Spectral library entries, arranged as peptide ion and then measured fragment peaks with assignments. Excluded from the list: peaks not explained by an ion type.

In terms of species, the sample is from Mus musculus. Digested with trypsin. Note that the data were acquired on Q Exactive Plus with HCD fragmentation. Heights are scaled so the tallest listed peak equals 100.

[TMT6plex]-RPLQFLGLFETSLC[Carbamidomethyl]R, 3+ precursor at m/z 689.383
<mz>101.071</mz><i>6</i> <imm. Q> / <mz>112.087</mz><i>6</i> <imm. R-NH3> / <mz>120.081</mz><i>100</i> <imm. F> / <mz>133.043</mz><i>11</i> <imm. C(cam)> / <mz>158.092</mz><i>12</i> <y_1-NH3> /
<mz>175.118</mz><i>41</i> <y_1> / <mz>230.169</mz><i>16</i> <intact tag> / <mz>233.164</mz><i>8</i> <int. FL-CO> / <mz>249.122</mz><i>12</i> <int. FE-CO> / <mz>261.158</mz><i>8</i> <int. FL> /
<mz>277.117</mz><i>16</i> <int. FE> / <mz>298.706</mz><i>11</i> <b_3++> / <mz>318.122</mz><i>28</i> <y_2-NH3> / <mz>335.148</mz><i>9</i> <y_2> / <mz>354.222</mz><i>8</i> <b_4-NH3++> /
<mz>362.735</mz><i>34</i> <b_4++> / <mz>386.270</mz><i>10</i> <b_1> / <mz>436.269</mz><i>34</i> <b_5++> / <mz>492.811</mz><i>19</i> <b_6++> / <mz>521.322</mz><i>62</i> <b_7++> /
<mz>535.263</mz><i>16</i> <y_4> / <mz>577.864</mz><i>33</i> <b_8++> / <mz>579.379</mz><i>14</i> <b_3-NH3> / <mz>636.310</mz><i>46</i> <y_5> / <mz>651.398</mz><i>15</i> <b_9++> /
<mz>651.899</mz><i>17</i> <b_9++ isotope> / <mz>683.710</mz><i>7</i> <parent-NH3+++> / <mz>707.437</mz><i>25</i> <b_4-NH3> / <mz>715.918</mz><i>19</i> <b_10++> / <mz>724.463</mz><i>11</i> <b_4> /
<mz>747.344</mz><i>6</i> <y_6-H2O> / <mz>757.436</mz><i>6</i> <b_11-H2O++> / <mz>765.352</mz><i>33</i> <y_6> / <mz>800.950</mz><i>7</i> <b_12-H2O++> / <mz>843.537</mz><i>11</i> <a_5> /
<mz>854.504</mz><i>11</i> <b_5-NH3> / <mz>871.532</mz><i>11</i> <b_5> / <mz>912.420</mz><i>37</i> <y_7> / <mz>1024.607</mz><i>8</i> <b_7-NH3> / <mz>1025.502</mz><i>8</i> <y_8> /
<mz>1041.636</mz><i>19</i> <b_7> / <mz>1082.524</mz><i>35</i> <y_9>
Posterior probability: 99%

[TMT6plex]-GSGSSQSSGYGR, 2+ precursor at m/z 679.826
<mz>112.087</mz><i>22</i> <imm. R-NH3> / <mz>136.075</mz><i>100</i> <imm. Y> / <mz>158.092</mz><i>33</i> <y_1-NH3> / <mz>175.118</mz><i>87</i> <y_1> / <mz>215.113</mz><i>44</i> <y_2-NH3> /
<mz>230.169</mz><i>94</i> <intact tag> / <mz>232.140</mz><i>24</i> <y_2> / <mz>259.197</mz><i>22</i> <a_1> / <mz>287.191</mz><i>34</i> <b_1> / <mz>374.223</mz><i>13</i> <b_2> /
<mz>378.176</mz><i>11</i> <y_3-NH3> / <mz>431.243</mz><i>22</i> <b_3> / <mz>452.224</mz><i>11</i> <y_4> / <mz>518.276</mz><i>23</i> <b_4> / <mz>605.308</mz><i>13</i> <b_5> /
<mz>670.820</mz><i>87</i> <parent-H2O++> / <mz>733.365</mz><i>46</i> <b_6> / <mz>820.394</mz><i>33</i> <b_7> / <mz>907.433</mz><i>10</i> <b_8> / <mz>964.448</mz><i>55</i> <b_9>
Posterior probability: 99%

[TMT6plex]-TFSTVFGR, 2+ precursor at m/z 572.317
<mz>112.087</mz><i>12</i> <imm. R-NH3> / <mz>120.080</mz><i>57</i> <imm. F> / <mz>158.092</mz><i>33</i> <y_1-NH3> / <mz>175.118</mz><i>70</i> <y_1> / <mz>215.113</mz><i>20</i> <y_2-NH3> /
<mz>230.169</mz><i>100</i> <intact tag> / <mz>232.139</mz><i>12</i> <y_2> / <mz>303.221</mz><i>8</i> <a_1> / <mz>331.216</mz><i>15</i> <b_1> / <mz>362.180</mz><i>14</i> <y_3-NH3> /
<mz>379.207</mz><i>5</i> <y_3> / <mz>460.269</mz><i>5</i> <b_2-H2O> / <mz>478.281</mz><i>11</i> <b_2> / <mz>563.311</mz><i>7</i> <parent-H2O++> / <mz>565.311</mz><i>9</i> <b_3> /
<mz>638.366</mz><i>6</i> <a_4> / <mz>648.351</mz><i>15</i> <b_4-H2O> / <mz>666.361</mz><i>35</i> <b_4> / <mz>737.434</mz><i>6</i> <a_5> / <mz>747.418</mz><i>6</i> <b_5-H2O> /
<mz>765.429</mz><i>15</i> <b_5> / <mz>813.421</mz><i>11</i> <y_7>
Posterior probability: 99%

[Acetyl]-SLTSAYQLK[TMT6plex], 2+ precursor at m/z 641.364
<mz>101.071</mz><i>3</i> <imm. Q> / <mz>136.075</mz><i>33</i> <imm. Y> / <mz>159.076</mz><i>3</i> <int. SA> / <mz>171.076</mz><i>29</i> <int. TS-H2O> / <mz>189.087</mz><i>3</i> <int. TS> /
<mz>207.112</mz><i>4</i> <int. AY-CO> / <mz>215.138</mz><i>6</i> <a_2> / <mz>225.122</mz><i>79</i> <b_2-H2O> / <mz>230.169</mz><i>40</i> <intact tag> / <mz>235.107</mz><i>4</i> <int. AY> /
<mz>242.113</mz><i>16</i> <int. TSA-H2O> / <mz>243.133</mz><i>23</i> <b_2> / <mz>260.123</mz><i>2</i> <int. TSA> / <mz>292.128</mz><i>10</i> <int. YQ> / <mz>316.185</mz><i>7</i> <a_3> /
<mz>322.139</mz><i>3</i> <int. SAY> / <mz>326.170</mz><i>29</i> <b_3-H2O> / <mz>344.180</mz><i>22</i> <b_3> / <mz>359.248</mz><i>3</i> <y_1-NH3> / <mz>363.165</mz><i>1</i> <int. AYQ> /
<mz>376.274</mz><i>100</i> <y_1> / <mz>413.202</mz><i>35</i> <b_4-H2O> / <mz>431.213</mz><i>2</i> <b_4> / <mz>484.238</mz><i>20</i> <b_5-H2O> / <mz>489.358</mz><i>75</i> <y_2> /
<mz>599.406</mz><i>5</i> <y_3-H2O> / <mz>600.389</mz><i>17</i> <y_3-NH3> / <mz>617.416</mz><i>39</i> <y_3> / <mz>780.478</mz><i>39</i> <y_4> / <mz>851.515</mz><i>14</i> <y_5> /
<mz>938.547</mz><i>11</i> <y_6>
Posterior probability: 99%

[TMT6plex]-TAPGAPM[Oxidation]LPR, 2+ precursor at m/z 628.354
<mz>112.087</mz><i>3</i> <imm. R-NH3> / <mz>158.092</mz><i>4</i> <y_1-NH3> / <mz>175.118</mz><i>11</i> <y_1> / <mz>226.118</mz><i>4</i> <int. APG> / <mz>230.169</mz><i>30</i> <intact tag> /
<mz>255.144</mz><i>25</i> <y_2-NH3> / <mz>272.170</mz><i>13</i> <y_2> / <mz>303.222</mz><i>11</i> <a_1> / <mz>331.217</mz><i>22</i> <b_1> / <mz>368.228</mz><i>1</i> <y_3-NH3> /
<mz>374.259</mz><i>7</i> <a_2> / <mz>384.244</mz><i>3</i> <b_2-H2O> / <mz>385.253</mz><i>5</i> <y_3> / <mz>402.254</mz><i>25</i> <b_2> / <mz>556.326</mz><i>5</i> <b_4> /
<mz>565.345</mz><i>6</i> <y_5-CH4SO> / <mz>596.354</mz><i>100</i> <parent-CH4SO++> / <mz>693.400</mz><i>1</i> <y_7-CH4SO> / <mz>790.455</mz><i>20</i> <y_8-CH4SO> / <mz>807.453</mz><i>8</i> <b_7-CH4SO> /
<mz>854.449</mz><i>3</i> <y_8> / <mz>861.490</mz><i>10</i> <y_9-CH4SO> / <mz>871.448</mz><i>3</i> <b_7> / <mz>920.532</mz><i>3</i> <b_8-CH4SO>
Posterior probability: 99%